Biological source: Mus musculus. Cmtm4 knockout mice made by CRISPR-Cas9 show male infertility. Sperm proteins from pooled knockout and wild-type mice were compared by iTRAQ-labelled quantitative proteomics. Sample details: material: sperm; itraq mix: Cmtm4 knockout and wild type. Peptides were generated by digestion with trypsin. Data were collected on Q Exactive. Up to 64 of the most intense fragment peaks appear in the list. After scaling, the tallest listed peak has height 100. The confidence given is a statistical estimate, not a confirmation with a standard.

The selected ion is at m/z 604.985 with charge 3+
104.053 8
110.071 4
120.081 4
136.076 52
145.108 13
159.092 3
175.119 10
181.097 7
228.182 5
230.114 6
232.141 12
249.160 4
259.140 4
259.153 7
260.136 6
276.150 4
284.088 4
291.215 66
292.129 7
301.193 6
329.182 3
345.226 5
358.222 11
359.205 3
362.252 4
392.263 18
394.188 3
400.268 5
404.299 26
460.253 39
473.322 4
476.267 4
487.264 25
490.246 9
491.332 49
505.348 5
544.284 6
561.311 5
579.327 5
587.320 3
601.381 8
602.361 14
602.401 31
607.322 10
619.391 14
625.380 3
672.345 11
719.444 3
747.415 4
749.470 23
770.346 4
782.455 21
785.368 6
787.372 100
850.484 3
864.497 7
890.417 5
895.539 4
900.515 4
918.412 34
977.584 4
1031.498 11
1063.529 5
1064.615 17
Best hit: (+144.10)-NVEGQDMLYQSLK(+144.10) 0.99
Theoretical neutral mass: 1811.9331 Da; Intensity explained: 63%; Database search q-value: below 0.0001; Precursor neutral mass: 1811.933 Da; Residues whose order the peaks leave open: none
Assignments:
- 291.215: y1
- 404.299: y2
- 491.332: y3
- 619.391: y4
- 782.455: y5
- 895.539: y6
- 259.153: b1
- 358.222: b2
- 487.264: b3
- 544.284: b4
- 672.345: b5
- 787.372: b6
- 918.412: b7
- 1031.498: b8
- 473.322: y3-H2O
- 601.381: y4-H2O
- 602.361: y4-NH3
- 301.193: y4-H2O++
- 770.346: b6-NH3
- 890.417: a7
- 292.129: int(YQ)
- 329.182: int(QSL)
- 104.053: imm M
- 136.076: imm Y
- 145.108: whole tag